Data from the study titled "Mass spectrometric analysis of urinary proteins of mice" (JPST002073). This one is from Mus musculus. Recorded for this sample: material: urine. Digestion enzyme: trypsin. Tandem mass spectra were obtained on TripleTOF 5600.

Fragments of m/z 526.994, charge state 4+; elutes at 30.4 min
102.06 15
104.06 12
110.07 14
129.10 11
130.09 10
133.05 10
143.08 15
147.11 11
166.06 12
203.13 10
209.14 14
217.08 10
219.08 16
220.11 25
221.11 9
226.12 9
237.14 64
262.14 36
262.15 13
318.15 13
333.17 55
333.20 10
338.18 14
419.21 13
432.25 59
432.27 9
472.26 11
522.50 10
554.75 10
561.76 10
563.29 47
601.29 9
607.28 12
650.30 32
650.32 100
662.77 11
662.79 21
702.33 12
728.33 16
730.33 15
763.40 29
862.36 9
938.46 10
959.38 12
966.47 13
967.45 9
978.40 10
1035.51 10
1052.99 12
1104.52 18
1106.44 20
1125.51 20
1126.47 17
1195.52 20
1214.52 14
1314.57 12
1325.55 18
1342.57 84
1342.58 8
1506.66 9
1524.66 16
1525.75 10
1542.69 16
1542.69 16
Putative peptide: VHTVRDEEC[+57.0215]SELSMVADK
Assignment confidence: 99%
Chemical formula: C85H141N25O33S2
Monoisotopic mass: 2103.9565 Da
Bond coverage: 13 of 17
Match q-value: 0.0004
Residues whose order the peaks leave open: V1-H2, V4-E7
Ions assigned:
mz,ion
110.07,imm(H)
129.10,y1-H2O
147.11,y1
209.14,a2
217.08,internal SE
219.08,internal SM
237.14,b2
262.14,y2
333.17,y3
338.18,b3
419.21,b7++
432.25,y4
522.50,parent-H2O++++
554.75,b9-H2O++
563.29,y5
607.28,b10++
650.32,y6
662.79,b11-H2O++
702.33,parent+++
728.33,b12++
763.40,y7
966.47,b8
1052.99,parent++
1126.47,b9
1195.52,b10-H2O
1314.57,a11
1325.55,b11-NH3
1342.57,b11
1524.66,b13-H2O
1542.69,b13